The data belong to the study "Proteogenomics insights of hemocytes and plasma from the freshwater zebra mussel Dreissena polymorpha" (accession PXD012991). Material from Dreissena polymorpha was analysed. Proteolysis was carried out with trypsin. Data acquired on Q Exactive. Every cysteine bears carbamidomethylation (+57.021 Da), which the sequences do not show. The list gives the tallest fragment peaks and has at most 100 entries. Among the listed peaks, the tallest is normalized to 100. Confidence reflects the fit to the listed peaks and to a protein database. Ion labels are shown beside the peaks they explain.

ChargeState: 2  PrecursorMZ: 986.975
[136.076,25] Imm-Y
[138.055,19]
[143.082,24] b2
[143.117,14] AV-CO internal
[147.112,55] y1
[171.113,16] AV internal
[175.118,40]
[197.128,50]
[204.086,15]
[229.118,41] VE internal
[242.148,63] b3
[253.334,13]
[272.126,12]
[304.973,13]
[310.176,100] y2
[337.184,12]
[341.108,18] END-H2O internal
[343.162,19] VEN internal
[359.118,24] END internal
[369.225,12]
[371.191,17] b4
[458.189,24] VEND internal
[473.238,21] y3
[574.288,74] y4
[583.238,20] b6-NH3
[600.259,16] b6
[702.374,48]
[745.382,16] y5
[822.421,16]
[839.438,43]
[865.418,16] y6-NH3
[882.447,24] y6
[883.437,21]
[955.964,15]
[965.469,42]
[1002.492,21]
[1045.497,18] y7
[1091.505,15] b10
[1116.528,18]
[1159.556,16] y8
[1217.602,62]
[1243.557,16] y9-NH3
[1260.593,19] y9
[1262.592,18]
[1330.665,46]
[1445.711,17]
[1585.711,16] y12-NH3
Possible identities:
1) AAVENDLTNYHK[Carbamyl]TYYK: fairly confident
Modifications: carbamylation on K12
Molecular formula: C88H129N23O29
Explained intensity: 57%
Bond coverage: 13 of 15
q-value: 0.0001
Organism: Dreissena polymorpha